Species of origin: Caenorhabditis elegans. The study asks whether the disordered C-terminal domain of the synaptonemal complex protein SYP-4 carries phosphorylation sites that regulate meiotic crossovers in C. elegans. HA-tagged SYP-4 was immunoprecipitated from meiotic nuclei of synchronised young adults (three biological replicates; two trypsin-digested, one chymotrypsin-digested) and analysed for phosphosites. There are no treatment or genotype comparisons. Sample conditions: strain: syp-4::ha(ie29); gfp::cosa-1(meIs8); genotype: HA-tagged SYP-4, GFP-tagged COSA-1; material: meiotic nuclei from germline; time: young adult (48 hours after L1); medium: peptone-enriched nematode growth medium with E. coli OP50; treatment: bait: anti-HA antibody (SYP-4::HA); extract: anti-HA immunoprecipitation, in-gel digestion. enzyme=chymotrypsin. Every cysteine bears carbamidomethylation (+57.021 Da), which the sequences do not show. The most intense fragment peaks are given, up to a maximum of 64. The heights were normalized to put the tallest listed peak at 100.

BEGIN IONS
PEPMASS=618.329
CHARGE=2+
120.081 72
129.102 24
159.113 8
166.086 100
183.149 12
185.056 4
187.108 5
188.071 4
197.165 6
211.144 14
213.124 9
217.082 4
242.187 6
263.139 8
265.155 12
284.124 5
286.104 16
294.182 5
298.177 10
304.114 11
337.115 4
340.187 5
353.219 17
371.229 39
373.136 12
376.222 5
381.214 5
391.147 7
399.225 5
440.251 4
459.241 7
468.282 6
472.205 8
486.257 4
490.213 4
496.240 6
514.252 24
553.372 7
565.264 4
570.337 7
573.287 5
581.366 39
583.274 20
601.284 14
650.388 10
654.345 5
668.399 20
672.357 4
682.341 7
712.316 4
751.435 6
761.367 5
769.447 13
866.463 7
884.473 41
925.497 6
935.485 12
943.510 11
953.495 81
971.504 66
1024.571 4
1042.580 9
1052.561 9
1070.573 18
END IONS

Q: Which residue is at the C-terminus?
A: Phenylalanine, i.e. F.

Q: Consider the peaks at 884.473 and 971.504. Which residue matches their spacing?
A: Gap 87.031: serine (S), residue mass 87.032.

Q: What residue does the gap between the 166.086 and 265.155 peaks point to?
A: Here the gap is 99.069, a match for valine (V) with its residue mass of 99.068.

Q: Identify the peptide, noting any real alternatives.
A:
1. KLEPISTDSVF | confident

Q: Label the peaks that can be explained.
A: 166.086 (y1); 265.155 (y2); 242.187 (b2); 371.229 (b3); 468.282 (b4); 581.366 (b5); 668.399 (b6); 769.447 (b7); 884.473 (b8); 971.504 (b9); 486.257 (b9²⁺); 1070.573 (b10); 353.219 (b3-H2O); 650.388 (b6-H2O); 751.435 (b7-H2O); 376.222 (b7-H2O²⁺); 866.463 (b8-H2O); 953.495 (b9-H2O); 1052.561 (b10-H2O); 553.372 (a5); 943.510 (a9); 1042.580 (a10); 159.113 (int(SV-CO)); 183.149 (int(PI-CO)); 187.108 (int(SV)); 211.144 (int(PI)); 217.082 (int(TD)); 286.104 (int(STD-H2O)); 298.177 (int(PIS)); 304.114 (int(STD)); 340.187 (int(LEP)); 391.147 (int(STDS)); 399.225 (int(PIST)); 514.252 (int(PISTD)); 601.284 (int(PISTDS)); 120.081 (imm(F))

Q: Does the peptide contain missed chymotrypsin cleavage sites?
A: The sequence shows 1: after L2.